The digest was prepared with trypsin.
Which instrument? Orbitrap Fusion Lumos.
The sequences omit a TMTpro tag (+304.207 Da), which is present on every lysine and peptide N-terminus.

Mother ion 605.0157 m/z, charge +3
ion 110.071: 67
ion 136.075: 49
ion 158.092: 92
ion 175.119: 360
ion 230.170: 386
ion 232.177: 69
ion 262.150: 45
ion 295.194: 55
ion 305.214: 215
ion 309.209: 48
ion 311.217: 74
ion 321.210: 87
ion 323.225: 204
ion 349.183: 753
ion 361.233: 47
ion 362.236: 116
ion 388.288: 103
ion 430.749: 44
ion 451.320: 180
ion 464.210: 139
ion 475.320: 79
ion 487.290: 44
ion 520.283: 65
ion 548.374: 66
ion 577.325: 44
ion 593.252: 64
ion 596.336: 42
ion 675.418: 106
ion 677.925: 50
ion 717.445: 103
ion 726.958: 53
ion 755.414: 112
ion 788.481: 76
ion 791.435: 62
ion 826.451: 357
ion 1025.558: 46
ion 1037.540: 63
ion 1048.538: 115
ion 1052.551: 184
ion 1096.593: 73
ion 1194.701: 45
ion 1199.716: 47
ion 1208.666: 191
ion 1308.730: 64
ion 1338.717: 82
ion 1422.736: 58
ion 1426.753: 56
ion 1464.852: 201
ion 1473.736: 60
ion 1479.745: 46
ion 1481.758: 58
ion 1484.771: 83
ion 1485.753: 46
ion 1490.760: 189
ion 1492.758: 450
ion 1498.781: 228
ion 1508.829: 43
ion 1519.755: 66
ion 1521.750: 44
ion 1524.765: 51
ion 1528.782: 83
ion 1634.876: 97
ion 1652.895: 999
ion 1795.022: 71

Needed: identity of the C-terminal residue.
It is arginine (R).

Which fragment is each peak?
349.183 y3+ | 175.119 y1+ | 305.214 cleaved tag | 1464.852 b8+ | 464.210 y4+ | 362.236 b1+ | 675.418 b7++ | 717.445 b4+ | 158.092 y1-NH3+ | 1338.717 y9+ | 475.320 b2+ | 788.481 b5+ | 1096.593 y7+ | 593.252 y5+ | 1025.558 y6+ | 262.150 y2+ | 596.336 y8-H2O++

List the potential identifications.
* GIEIAKEN[Deamidated]SSR (99%)

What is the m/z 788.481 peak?
Ion: b5+. m/z: 788.481. Corresponds to the first 5 residues (GIEIA), charge 1+.

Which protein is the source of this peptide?
L-2-hydroxyglutarate dehydrogenase, mitochondrial (L2hgdh, Q91YP0), residues 222 to 232.

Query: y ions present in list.
y1, y2, y3, y4, y5, y6, y7 and y9.

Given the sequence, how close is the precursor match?
With a calculated m/z of 605.0152, the error comes to +0.8 ppm.